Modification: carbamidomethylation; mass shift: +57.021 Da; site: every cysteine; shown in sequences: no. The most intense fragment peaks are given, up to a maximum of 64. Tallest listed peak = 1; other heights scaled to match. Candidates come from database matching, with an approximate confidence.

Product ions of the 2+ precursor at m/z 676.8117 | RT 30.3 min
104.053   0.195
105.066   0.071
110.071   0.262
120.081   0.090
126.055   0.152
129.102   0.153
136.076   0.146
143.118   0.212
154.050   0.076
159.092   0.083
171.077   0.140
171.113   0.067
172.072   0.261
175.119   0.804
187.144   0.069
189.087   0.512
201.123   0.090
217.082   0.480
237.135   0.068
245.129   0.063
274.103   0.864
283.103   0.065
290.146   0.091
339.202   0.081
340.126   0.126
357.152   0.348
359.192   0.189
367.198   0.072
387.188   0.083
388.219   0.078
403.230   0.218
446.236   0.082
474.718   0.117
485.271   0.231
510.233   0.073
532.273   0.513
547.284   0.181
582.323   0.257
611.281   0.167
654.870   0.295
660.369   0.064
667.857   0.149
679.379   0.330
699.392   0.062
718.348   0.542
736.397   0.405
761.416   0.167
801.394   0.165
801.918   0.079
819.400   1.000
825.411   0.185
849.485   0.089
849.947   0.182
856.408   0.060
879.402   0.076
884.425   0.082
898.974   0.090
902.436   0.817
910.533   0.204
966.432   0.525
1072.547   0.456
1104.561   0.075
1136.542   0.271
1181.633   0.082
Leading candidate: SEGLM[Oxidation]TWELDR 0.99
From protein: GPI-anchor transamidase component PIGS (Pigs, Q6PD26)
Species: Mus musculus
Order not fixed by the main ion series: S1-E2
Identified fragments:
819.400 y6
274.103 b3
902.436 y7-CH4SO
175.119 y1
718.348 y5
966.432 y7
532.273 y4
189.087 a2
217.082 b2
1072.547 y9-CH4SO
1136.542 y9
403.230 y3
143.118 internal-GL-CO
104.053 imm. M
359.192 a4
801.394 y6-H2O
474.718 y7-H2O^2
290.146 y2
387.188 b4
159.092 imm. W
171.113 internal-GL

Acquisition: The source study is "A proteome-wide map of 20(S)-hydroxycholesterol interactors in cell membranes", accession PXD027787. Origin (species): Mus musculus. The protease here was trypsin. Fragmentation | HCD.